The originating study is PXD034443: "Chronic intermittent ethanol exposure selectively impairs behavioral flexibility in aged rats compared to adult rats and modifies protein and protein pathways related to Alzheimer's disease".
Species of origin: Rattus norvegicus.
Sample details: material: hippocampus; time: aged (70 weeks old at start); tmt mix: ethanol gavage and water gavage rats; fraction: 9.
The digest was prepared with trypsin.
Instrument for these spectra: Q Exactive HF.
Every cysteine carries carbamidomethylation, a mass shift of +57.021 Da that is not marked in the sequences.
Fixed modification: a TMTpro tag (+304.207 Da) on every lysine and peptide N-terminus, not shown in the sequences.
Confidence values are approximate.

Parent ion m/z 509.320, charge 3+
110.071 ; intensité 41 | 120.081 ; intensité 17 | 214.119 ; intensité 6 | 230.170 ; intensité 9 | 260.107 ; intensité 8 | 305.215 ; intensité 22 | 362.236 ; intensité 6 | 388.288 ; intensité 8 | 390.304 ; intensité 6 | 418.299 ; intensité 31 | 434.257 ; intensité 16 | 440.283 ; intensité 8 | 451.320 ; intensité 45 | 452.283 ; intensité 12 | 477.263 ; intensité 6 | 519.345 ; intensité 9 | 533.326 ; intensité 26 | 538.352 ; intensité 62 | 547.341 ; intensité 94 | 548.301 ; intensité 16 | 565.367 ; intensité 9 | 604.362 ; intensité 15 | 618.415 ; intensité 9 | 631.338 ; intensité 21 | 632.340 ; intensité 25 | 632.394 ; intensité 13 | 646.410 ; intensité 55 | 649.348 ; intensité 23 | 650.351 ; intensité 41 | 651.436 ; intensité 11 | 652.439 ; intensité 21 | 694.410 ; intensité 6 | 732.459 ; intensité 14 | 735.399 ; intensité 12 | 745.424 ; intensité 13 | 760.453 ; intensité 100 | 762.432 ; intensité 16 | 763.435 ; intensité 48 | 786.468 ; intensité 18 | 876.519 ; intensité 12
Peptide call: DGATLILSK (very high, 98%)
Chemical formula: C56[13C]14H122N12[15N]4O20 | Calculated mass: 1524.9372 Da | Bonds covered: 7 of 8 | Source protein: Plexin-B2 (Plxnb2, A6K7K6) | Residues: 1555-1563 | Measured neutral mass: 1524.938 Da
Fragment assignments:
451.320 y1
538.352 y2
651.436 y3
477.263 b2
548.301 b3
649.348 b4
762.432 b5
631.338 b4-18
305.215 cleaved tag